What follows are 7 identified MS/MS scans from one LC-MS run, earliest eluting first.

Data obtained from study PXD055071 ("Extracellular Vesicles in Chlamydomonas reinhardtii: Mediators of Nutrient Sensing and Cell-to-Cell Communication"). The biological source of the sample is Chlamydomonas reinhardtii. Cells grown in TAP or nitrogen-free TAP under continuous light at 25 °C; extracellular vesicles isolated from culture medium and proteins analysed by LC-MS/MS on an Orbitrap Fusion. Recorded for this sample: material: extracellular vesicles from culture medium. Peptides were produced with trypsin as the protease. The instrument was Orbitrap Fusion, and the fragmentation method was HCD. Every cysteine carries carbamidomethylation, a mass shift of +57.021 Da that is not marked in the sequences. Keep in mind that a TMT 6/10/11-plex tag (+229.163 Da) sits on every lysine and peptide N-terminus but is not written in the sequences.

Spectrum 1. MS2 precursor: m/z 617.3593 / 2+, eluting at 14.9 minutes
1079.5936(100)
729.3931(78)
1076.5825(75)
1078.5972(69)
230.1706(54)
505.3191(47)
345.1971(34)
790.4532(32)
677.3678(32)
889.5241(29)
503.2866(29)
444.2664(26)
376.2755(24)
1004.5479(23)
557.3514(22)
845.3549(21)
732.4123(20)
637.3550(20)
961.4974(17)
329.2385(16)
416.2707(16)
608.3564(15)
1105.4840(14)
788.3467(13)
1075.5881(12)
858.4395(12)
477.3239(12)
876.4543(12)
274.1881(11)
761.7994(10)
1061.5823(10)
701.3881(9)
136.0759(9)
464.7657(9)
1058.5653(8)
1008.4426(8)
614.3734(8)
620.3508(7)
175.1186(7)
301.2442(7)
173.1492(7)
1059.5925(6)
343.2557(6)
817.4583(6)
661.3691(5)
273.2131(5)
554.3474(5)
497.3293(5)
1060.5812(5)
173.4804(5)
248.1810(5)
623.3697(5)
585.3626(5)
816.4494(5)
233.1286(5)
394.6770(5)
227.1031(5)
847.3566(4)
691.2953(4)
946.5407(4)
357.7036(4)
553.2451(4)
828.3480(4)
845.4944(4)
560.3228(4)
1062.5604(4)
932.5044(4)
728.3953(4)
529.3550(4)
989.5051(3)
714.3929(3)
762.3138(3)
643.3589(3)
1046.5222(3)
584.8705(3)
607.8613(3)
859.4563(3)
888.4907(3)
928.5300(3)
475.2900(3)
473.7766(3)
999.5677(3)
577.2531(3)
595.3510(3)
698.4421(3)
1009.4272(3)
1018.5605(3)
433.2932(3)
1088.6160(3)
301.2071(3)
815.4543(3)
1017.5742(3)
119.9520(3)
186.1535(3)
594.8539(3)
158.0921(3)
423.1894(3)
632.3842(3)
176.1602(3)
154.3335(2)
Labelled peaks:
729.3931 → b5
230.1706 → tag ion
505.3191 → y2
345.1971 → b1
790.4532 → y5
677.3678 → y4
889.5241 → y6
444.2664 → b2
376.2755 → y1
557.3514 → b3
416.2707 → a2
608.3564 → prec-H2O^2
858.4395 → b6
614.3734 → b4
620.3508 → y3
529.3550 → a3
ID: DVLGDEK
Probability correct: 85%
Modifications: only the fixed ones | Backbone bonds with an ion: 6 of 6 | Order taken from the database: none

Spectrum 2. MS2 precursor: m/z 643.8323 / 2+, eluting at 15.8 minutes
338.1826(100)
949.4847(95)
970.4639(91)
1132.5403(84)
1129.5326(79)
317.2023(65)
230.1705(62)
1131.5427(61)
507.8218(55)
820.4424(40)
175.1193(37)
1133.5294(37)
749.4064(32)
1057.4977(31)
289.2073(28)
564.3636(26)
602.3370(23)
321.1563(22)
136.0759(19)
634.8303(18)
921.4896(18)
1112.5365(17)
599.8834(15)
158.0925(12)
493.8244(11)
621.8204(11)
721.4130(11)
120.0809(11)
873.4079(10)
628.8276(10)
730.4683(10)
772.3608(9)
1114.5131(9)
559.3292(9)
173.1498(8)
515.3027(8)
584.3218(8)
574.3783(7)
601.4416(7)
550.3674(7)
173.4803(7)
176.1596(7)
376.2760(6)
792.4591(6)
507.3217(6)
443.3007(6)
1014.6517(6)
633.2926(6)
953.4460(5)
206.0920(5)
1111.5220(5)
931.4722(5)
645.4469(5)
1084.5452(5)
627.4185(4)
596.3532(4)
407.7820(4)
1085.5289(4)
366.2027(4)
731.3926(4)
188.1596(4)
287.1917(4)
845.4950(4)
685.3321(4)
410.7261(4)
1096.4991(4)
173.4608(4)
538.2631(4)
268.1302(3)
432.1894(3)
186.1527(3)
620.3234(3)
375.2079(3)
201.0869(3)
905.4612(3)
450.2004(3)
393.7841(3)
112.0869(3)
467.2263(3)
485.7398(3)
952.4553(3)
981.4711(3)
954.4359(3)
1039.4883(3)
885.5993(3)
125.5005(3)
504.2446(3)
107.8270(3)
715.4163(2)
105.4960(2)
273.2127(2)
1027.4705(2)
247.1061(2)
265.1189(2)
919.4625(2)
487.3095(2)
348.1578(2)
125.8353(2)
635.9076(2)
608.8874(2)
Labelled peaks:
338.1826 → y2
949.4847 → b7
970.4639 → y8
317.2023 → b1
230.1705 → tag ion
820.4424 → b6
175.1193 → y1
749.4064 → b5
289.2073 → a1
602.3370 → b4
321.1563 → y2-NH3
136.0759 → imm(Y)
634.8303 → prec-H2O^2
921.4896 → a7
158.0925 → y1-NH3
721.4130 → a5
120.0809 → imm(F)
873.4079 → y7
772.3608 → y6
515.3027 → b3
584.3218 → b4-H2O
633.2926 → internal-PTSFAE
953.4460 → y8-NH3
931.4722 → b7-H2O
731.3926 → b5-H2O
685.3321 → y5
538.2631 → y4
201.0869 → internal-AE
450.2004 → y3-NH3
112.0869 → imm(R-NH3)
467.2263 → y3
485.7398 → y8^2
952.4553 → y8-H2O
504.2446 → internal-PTSFA
487.3095 → a3
348.1578 → internal-FAE
ID: SPTSFAEYR
Probability correct: 99%
Modifications: only the fixed ones | Backbone bonds with an ion: 8 of 8 | Order taken from the database: none

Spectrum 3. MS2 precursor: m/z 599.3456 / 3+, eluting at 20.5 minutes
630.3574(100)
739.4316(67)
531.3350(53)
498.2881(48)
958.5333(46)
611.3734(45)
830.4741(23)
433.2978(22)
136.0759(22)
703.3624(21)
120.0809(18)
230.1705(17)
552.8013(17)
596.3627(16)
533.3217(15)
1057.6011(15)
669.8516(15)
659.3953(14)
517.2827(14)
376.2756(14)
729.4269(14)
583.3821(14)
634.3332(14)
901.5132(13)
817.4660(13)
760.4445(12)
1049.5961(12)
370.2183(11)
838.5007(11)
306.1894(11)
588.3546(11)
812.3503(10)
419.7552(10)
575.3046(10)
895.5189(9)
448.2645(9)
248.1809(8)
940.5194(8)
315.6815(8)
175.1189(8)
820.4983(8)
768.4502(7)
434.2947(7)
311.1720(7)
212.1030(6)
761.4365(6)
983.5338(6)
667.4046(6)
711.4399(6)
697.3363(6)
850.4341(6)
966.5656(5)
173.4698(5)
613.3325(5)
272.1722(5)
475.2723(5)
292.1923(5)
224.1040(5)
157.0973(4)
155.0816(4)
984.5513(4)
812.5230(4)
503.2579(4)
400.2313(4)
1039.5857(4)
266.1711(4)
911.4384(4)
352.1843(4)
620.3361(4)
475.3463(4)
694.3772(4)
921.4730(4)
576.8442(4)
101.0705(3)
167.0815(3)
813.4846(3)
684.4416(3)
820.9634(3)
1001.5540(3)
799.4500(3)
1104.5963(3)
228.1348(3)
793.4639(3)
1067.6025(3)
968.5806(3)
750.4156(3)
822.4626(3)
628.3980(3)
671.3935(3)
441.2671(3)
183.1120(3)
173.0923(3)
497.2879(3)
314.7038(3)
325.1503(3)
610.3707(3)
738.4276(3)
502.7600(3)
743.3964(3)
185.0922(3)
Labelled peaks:
630.3574 → y6
739.4316 → b6
498.2881 → b4
958.5333 → y10
611.3734 → b5
830.4741 → y8
230.1705 → tag ion
1057.6011 → y11
729.4269 → y7
901.5132 → y9
1049.5961 → b10-H2O
838.5007 → b7
895.5189 → b8
940.5194 → y10-H2O
315.6815 → y6^2
175.1189 → y1
212.1030 → internal-PGG
711.4399 → a6
966.5656 → b9
613.3325 → y6-NH3
157.0973 → internal-VG
155.0816 → internal-PG
1039.5857 → y11-H2O
101.0705 → imm(Q)
167.0815 → internal-PS-H2O
228.1348 → internal-QV
1067.6025 → b10
441.2671 → b3
173.0923 → internal-AT
185.0922 → internal-PS
ID: GPGGIQVGATVPSTVAR
Probability correct: 99%
Modifications: only the fixed ones | Backbone bonds with an ion: 10 of 16 | Order taken from the database: G1-G3, P12-A16

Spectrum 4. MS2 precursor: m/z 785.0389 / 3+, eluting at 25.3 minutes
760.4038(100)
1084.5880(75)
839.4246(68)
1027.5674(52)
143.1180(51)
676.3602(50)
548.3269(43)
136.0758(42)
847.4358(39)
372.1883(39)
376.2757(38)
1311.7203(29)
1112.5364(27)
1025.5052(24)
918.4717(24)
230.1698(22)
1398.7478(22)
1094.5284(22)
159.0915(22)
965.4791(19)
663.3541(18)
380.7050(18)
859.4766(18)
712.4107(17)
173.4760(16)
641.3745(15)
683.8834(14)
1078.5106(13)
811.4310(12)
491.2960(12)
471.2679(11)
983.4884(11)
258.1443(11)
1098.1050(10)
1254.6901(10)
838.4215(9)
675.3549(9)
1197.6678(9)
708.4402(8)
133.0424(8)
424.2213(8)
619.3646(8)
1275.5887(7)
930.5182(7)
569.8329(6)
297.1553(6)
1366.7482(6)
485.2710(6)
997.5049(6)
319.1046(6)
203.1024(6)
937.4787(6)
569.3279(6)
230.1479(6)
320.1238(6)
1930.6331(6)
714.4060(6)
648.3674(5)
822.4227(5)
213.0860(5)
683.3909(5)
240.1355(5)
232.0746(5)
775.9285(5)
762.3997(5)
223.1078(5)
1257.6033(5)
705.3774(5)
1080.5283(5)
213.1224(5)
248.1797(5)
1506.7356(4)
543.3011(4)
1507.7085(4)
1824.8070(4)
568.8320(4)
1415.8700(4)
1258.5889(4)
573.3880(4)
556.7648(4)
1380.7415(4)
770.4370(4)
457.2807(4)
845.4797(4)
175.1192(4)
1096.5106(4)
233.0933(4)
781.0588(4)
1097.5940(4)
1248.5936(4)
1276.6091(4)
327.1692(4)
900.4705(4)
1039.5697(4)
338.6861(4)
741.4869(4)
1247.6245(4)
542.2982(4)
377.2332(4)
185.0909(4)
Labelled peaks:
760.4038 → y5
839.4246 → b5
676.3602 → b4
548.3269 → y3
136.0758 → imm(Y)
847.4358 → y6
372.1883 → y5-NH3^2
376.2757 → y1
1112.5364 → b7
1025.5052 → b6
918.4717 → y7
230.1698 → tag ion
1094.5284 → b7-H2O
159.0915 → imm(W)
663.3541 → y4
380.7050 → y5^2
1078.5106 → y8
811.4310 → a5
133.0424 → imm(C(cam))
424.2213 → y6^2
1275.5887 → b8
997.5049 → a6
319.1046 → internal-CAS
648.3674 → a4
213.0860 → internal-PD
232.0746 → internal-CA
900.4705 → y7-H2O
185.0909 → internal-SP
ID: FNGQYWSYCASPDGDK
Probability correct: 99%
Modifications: only the fixed ones | Backbone bonds with an ion: 11 of 15 | Order taken from the database: F1-Q4, G14-D15

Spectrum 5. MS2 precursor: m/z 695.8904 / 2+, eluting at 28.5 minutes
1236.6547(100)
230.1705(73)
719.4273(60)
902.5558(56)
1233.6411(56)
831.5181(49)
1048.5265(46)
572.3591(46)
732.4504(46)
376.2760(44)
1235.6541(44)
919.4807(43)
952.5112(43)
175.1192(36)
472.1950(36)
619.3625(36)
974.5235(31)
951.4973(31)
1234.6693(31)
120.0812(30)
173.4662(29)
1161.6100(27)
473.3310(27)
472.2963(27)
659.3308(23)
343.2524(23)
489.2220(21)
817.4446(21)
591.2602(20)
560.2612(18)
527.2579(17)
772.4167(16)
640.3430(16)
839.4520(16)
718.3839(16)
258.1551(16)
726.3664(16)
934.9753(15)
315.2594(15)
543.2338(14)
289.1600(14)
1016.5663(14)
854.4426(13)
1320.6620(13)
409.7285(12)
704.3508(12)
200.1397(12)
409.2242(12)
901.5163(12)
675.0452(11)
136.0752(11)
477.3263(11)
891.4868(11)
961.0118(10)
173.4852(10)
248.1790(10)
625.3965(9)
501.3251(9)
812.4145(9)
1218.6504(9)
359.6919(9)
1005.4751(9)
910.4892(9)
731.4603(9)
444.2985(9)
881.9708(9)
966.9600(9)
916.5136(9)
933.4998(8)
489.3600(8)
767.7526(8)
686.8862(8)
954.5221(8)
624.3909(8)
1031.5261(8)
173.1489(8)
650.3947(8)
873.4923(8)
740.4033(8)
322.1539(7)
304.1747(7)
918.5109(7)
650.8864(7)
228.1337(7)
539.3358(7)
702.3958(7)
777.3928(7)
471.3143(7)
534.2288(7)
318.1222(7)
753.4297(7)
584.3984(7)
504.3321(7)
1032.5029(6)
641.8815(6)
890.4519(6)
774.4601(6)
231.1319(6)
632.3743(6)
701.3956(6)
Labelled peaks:
230.1705 → tag ion
902.5558 → b6
831.5181 → b5
1048.5265 → y9
732.4504 → b4
919.4807 → y8
175.1192 → y1
472.1950 → y4-NH3
619.3625 → b3
120.0812 → imm(F)
472.2963 → b2
659.3308 → y6
343.2524 → b1
489.2220 → y4
560.2612 → y5
772.4167 → y7
315.2594 → a1
543.2338 → y5-NH3
444.2985 → a2
686.8862 → prec-H2O^2
318.1222 → y2-NH3
ID: LEFIVAPGCR
Probability correct: 98%
Modifications: only the fixed ones | Backbone bonds with an ion: 7 of 9 | Order taken from the database: P7-C9

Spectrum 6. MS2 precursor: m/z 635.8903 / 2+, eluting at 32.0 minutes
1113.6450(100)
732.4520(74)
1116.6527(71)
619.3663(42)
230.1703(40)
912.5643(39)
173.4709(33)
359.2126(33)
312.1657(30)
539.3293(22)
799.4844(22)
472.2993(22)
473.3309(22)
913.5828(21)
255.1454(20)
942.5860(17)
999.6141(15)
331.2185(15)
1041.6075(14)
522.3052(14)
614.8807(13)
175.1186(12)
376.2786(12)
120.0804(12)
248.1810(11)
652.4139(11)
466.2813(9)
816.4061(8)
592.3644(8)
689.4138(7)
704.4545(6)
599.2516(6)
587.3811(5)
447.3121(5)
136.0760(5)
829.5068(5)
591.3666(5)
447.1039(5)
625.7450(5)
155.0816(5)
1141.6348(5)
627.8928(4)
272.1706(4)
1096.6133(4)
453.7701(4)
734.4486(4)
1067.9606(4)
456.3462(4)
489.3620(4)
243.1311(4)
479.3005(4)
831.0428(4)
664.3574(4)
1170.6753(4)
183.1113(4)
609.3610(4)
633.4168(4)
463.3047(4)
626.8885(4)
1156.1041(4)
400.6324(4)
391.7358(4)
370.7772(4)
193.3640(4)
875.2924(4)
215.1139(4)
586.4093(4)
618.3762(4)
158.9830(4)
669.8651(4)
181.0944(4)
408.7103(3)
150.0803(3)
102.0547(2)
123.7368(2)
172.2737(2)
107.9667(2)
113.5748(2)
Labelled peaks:
732.4520 → b4
619.3663 → b3
230.1703 → tag ion
912.5643 → y8
359.2126 → b1
312.1657 → y3-NH3
539.3293 → y5
799.4844 → y7
472.2993 → b2
255.1454 → y2-NH3
942.5860 → b6
999.6141 → b7
331.2185 → a1
522.3052 → y5-NH3
175.1186 → y1
120.0804 → imm(F)
652.4139 → y6
704.4545 → a4
829.5068 → b5
591.3666 → a3
155.0816 → internal-GP
272.1706 → y2
626.8885 → prec-H2O^2
391.7358 → y7-NH3^2
102.0547 → imm(E)
ID: ELFLPLGPR
Probability correct: 98%
Modifications: only the fixed ones | Backbone bonds with an ion: 8 of 8 | Order taken from the database: none

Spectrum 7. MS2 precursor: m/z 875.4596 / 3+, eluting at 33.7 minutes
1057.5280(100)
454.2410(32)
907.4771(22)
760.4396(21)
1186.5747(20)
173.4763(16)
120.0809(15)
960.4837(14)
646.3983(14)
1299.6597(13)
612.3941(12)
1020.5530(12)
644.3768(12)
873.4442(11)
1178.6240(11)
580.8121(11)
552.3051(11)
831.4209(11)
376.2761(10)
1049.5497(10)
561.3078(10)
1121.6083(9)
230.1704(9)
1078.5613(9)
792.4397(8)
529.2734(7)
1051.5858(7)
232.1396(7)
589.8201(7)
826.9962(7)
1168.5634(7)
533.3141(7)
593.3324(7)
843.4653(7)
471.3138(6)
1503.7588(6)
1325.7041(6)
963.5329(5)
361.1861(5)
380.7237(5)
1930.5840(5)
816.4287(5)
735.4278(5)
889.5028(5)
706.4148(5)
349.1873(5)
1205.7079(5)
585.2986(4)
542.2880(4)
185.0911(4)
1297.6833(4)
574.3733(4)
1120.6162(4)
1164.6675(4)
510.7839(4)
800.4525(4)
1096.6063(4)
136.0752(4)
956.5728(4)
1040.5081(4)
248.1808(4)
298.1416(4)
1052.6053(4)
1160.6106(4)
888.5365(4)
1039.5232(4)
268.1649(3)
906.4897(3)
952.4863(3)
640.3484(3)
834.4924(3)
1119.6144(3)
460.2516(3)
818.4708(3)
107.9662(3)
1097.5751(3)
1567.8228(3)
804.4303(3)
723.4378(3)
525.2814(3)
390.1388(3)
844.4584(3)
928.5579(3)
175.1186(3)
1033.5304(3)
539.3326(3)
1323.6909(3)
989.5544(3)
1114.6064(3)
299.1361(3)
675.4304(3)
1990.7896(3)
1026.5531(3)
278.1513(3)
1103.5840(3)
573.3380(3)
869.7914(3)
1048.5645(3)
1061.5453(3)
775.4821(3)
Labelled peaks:
1057.5280 → y11
907.4771 → b6
760.4396 → b5
1186.5747 → y12
120.0809 → imm(F)
960.4837 → y10
646.3983 → b4
1299.6597 → y13
1020.5530 → b7
644.3768 → y6
873.4442 → y9
1178.6240 → b9
1121.6083 → b8
230.1704 → tag ion
529.2734 → y11^2
232.1396 → y2
1168.5634 → y12-H2O
533.3141 → b3
1503.7588 → y15
1325.7041 → b10
361.1861 → y3
816.4287 → y8
185.0911 → internal-PS
1040.5081 → y11-NH3
1160.6106 → b9-H2O
1039.5232 → y11-H2O
460.2516 → y4
1567.8228 → b12
175.1186 → y1
299.1361 → internal-PSGG
1103.5840 → b8-H2O
573.3380 → y5
869.7914 → prec-NH3^3
ID: TTTINM[Oxidation]LTGFLEPSGGDALVEGR
Probability correct: 90%
Modifications: oxidation on M6 | Backbone bonds with an ion: 19 of 22 | Order taken from the database: T1-T3, G16-D17